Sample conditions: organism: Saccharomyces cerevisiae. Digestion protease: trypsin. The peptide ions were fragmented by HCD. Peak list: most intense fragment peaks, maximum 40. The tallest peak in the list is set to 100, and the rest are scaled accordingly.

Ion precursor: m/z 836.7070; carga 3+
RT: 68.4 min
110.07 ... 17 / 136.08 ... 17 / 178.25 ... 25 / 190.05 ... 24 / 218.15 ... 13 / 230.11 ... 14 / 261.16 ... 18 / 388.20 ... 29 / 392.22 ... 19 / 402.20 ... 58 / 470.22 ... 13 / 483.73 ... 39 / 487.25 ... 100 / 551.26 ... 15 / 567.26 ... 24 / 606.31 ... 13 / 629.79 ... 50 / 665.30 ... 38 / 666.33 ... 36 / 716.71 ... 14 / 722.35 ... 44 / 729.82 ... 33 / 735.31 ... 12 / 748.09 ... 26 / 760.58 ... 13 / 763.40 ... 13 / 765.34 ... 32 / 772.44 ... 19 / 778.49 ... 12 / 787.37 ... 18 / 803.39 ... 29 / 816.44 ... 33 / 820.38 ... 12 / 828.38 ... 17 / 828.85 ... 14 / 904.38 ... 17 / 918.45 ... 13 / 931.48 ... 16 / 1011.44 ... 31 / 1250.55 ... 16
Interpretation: RSHGEVHYYEAEAYDVDPENK (99%)
Monoisotopic mass: 2507.0989 Da
Precursor error: +0.1 ppm
Explained intensity: 57%
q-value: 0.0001
Order not shown by the fragments: R1-E5, Y9-E10, Y14-D15, V16-D17, P18-E19, N20-K21
Ions assigned:
110.07 ... 17 imm(H) / 136.08 ... 17 imm(Y) / 178.25 ... 25 ? / 190.05 ... 24 ? / 218.15 ... 13 ? / 230.11 ... 14 ? / 261.16 ... 18 y2 / 388.20 ... 29 ? / 392.22 ... 19 ? / 402.20 ... 58 b7^2+ / 470.22 ... 13 y4-NH3 / 483.73 ... 39 b8^2+ / 487.25 ... 100 y4 / 551.26 ... 15 ? / 567.26 ... 24 b5 / 606.31 ... 13 ? / 629.79 ... 50 b10^2+ / 665.30 ... 38 b11^2+ / 666.33 ... 36 b6 / 716.71 ... 14 ? / 722.35 ... 44 ? / 729.82 ... 33 b12^2+ / 735.31 ... 12 ? / 748.09 ... 26 ? / 760.58 ... 13 ? / 763.40 ... 13 ? / 765.34 ... 32 b13^2+ / 772.44 ... 19 ? / 778.49 ... 12 ? / 787.37 ... 18 ? / 803.39 ... 29 b7 / 816.44 ... 33 ? / 820.38 ... 12 ? / 828.38 ... 17 ? / 828.85 ... 14 ? / 904.38 ... 17 b15^2+ / 918.45 ... 13 ? / 931.48 ... 16 ? / 1011.44 ... 31 b17^2+ / 1250.55 ... 16 y11